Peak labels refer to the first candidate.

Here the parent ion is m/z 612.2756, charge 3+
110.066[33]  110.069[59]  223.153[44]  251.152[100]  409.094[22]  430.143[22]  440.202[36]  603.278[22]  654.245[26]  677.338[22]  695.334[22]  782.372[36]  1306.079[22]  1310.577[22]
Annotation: b2 at 251.152 | Imm-H at 110.069 | a2 at 223.153 | b7 at 782.372 | y5 at 654.245 | b6 at 695.334 | y3 at 430.143 | b6-H2O at 677.338
Proposed sequence: HLLTDDSAISQSHHNC(cam)
Match confidence: 90%
PTMs: carbamidomethylation on C16 | Calculated mass: 1833.8064 Da | Precursor error: -0.8 ppm | Matched intensity: 68% | Organism: Klebsiella pneumoniae | Cleavage: one end was not made by the enzyme | Order not fixed by the main ion series: H1-L2, L3-D6, A8-Q11, S12-H13, H14-C16

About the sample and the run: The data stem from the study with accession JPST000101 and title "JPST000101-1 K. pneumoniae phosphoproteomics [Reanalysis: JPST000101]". Source species: Klebsiella pneumoniae. The sample: extract: phosphopeptide enrichment. Proteins were cut into peptides with trypsin. The instrument in this experiment was TripleTOF 5600.